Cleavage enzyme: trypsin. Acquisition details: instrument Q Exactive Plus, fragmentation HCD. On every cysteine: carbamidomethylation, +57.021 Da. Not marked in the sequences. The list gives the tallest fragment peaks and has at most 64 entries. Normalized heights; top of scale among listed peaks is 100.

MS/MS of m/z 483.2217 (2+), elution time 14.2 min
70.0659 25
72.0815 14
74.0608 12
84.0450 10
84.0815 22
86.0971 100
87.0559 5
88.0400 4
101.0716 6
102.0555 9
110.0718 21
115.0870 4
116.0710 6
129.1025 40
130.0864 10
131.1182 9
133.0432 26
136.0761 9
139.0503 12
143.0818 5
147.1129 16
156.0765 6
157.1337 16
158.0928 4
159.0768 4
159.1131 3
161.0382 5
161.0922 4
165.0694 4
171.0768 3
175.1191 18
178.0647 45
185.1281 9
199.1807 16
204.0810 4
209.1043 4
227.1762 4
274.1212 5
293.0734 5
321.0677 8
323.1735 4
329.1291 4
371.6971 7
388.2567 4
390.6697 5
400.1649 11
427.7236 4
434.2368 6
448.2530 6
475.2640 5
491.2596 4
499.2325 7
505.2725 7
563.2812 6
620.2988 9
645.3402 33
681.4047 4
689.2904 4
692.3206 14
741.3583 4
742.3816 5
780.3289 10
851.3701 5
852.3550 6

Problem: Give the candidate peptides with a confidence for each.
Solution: LCEDATTR
How sure: very high, 99%
Also possible: none in contention

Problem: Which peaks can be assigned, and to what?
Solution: {"T immonium": 74.0608, "E-H2O immonium": 84.0450, "L/I immonium": 86.0971, "D immonium": 88.0400, "E immonium": 102.0555, "C(cam) immonium": 133.0432, "y(1)-NH3": 158.0928, "y(1)": 175.1191, "b(2)": 274.1212, "y(4)": 448.2530, "y(5)": 563.2812, "y(6)": 692.3206, "y(7)": 852.3550}

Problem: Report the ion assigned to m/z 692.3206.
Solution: That peak, m/z 692.3206, is y(6): the last 6 residues (EDATTR), charge 1+.

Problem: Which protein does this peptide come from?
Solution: Uncharacterized protein (GL50803_009492, A8B525, Giardia intestinalis), residues 395 to 402.